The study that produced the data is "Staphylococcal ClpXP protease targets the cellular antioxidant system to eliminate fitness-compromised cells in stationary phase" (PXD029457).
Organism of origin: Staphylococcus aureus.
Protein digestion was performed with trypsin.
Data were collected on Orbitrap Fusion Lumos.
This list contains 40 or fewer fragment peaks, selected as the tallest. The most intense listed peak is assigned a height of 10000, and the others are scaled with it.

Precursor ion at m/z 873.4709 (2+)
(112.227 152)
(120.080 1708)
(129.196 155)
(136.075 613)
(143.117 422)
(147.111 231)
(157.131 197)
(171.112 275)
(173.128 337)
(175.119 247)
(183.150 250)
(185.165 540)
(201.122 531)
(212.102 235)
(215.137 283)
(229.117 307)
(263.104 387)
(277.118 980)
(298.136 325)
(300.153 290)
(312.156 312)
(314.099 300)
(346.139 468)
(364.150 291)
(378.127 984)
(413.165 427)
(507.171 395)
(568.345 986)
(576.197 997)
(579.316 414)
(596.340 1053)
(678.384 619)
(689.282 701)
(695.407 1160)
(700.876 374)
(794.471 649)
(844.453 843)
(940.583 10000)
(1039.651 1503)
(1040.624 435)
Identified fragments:
120.080 → imm(F)
143.117 → internal-GI-28
147.111 → y1
171.112 → internal-GI
173.128 → internal-SL-28
201.122 → internal-SL
215.137 → internal-TL
263.104 → internal-DF
277.118 → internal-FE
346.139 → internal-FES-18
364.150 → internal-FES
378.127 → b3
507.171 → b4
576.197 → b5-18
596.340 → internal-PTLNGI
689.282 → b6-18
940.583 → y9
1039.651 → y10
Best hit: DDFESLVPTLNGIVVK
Estimated confidence: 0.90
Alternatives: none found
PTMs: none
Chemical formula: C79H128N18O26
Calculated monoisotopic mass: 1744.9247 Da
Matched intensity: 69%
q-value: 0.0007
From protein: Carbamoyl phosphate synthase small chain (carA, P63729)
Location: 68-83
Observed mass: 1744.927 Da